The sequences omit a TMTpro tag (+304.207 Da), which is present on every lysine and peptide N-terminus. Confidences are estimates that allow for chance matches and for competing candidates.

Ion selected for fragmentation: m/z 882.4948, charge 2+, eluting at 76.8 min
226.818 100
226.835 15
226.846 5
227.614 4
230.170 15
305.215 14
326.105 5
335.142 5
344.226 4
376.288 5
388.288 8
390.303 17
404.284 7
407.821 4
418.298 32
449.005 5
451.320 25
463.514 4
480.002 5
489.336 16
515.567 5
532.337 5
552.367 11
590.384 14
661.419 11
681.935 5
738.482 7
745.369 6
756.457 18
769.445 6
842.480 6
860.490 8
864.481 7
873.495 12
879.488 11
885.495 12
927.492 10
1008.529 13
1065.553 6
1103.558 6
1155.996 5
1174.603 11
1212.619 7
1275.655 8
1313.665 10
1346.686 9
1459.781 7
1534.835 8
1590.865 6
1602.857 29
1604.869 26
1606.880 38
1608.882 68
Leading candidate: LATAW[Dioxidation]EGFTK - 90%
Elemental formula: C69[13C]14H128N14[15N]4O23 | Calculated mass: 1762.9751 Da | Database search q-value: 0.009
Annotation:
451.32 y1
552.37 y2
756.46 y4
885.50 y5
1103.56 y6
1174.60 y7
1275.66 y8
1346.69 y9
418.30 b1
489.34 b2
590.38 b3
661.42 b4
879.49 b5
1008.53 b6
1065.55 b7
1212.62 b8
1313.67 b9
390.30 a1
873.50 parent-H2O²⁺
305.22 tag ion

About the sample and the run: Proteolysis: trypsin. What were the spectra measured on? Orbitrap Fusion Lumos.